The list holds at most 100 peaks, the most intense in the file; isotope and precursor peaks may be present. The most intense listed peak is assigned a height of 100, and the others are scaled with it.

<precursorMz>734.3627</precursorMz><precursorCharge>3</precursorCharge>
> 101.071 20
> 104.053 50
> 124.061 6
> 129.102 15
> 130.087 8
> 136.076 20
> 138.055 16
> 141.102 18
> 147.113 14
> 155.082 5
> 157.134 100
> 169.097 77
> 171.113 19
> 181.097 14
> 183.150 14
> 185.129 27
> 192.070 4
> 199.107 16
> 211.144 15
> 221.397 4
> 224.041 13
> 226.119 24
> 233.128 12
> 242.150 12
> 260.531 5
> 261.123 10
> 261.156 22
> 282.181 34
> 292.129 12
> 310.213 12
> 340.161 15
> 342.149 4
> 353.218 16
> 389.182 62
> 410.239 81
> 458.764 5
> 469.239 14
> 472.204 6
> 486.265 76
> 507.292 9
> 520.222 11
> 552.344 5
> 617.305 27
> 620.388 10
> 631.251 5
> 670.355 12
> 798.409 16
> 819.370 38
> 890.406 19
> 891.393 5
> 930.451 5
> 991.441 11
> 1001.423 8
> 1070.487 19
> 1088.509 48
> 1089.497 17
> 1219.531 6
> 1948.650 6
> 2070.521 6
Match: AIPAIQPYQMPTASDMPQNK, probability 99%
Elemental formula: C96H153N25O30S2; Calculated monoisotopic mass: 2200.0657 Da; Error: +0.3 ppm; Matched intensity: 87%; Cleavages seen: 12 of 19; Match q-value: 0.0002; From protein: Isochorismatase (dhbB, P45743); Position in protein: 2-21; Species: Bacillus subtilis; Observed mass: 2200.066 Da; Order not fixed by the main ion series: A1-I2, I5-Q9, S14-D15, P17-Q18
Annotated peaks: 147.113 y1, 261.156 y2, 486.265 y4, 617.305 y5, 819.370 y7, 890.406 y8, 991.441 y9, 1088.509 y10, 1219.531 y11, 185.129 b2, 282.181 b3, 353.218 b4, 129.102 y1-H2O, 130.087 y1-NH3, 469.239 y4-NH3, 1070.487 y10-H2O, 157.134 a2, 141.102 int(PA-CO), 169.097 int(PA), 171.113 int(PT-CO), 181.097 int(PT-H2O), 183.150 int(IP-CO), 199.107 int(PT), 211.144 int(IP), 226.119 int(QP), 233.128 int(PY-CO), 242.150 int(IQ), 261.123 int(PY), 292.129 int(YQ), 340.161 int(PQN), 389.182 int(QPY), 410.239 int(PAIQ), 472.204 int(PTASD), 507.292 int(PAIQP), 520.222 int(PYQM), 670.355 int(PAIQPY), 101.071 Q immonium, 104.053 M immonium, 136.076 Y immonium

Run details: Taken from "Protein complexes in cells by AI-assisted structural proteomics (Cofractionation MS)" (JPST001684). Sample from Bacillus subtilis subsp. subtilis str. 168. The sample: strain: 168. The proteins underwent trypsin digestion. Instrument used: Q Exactive.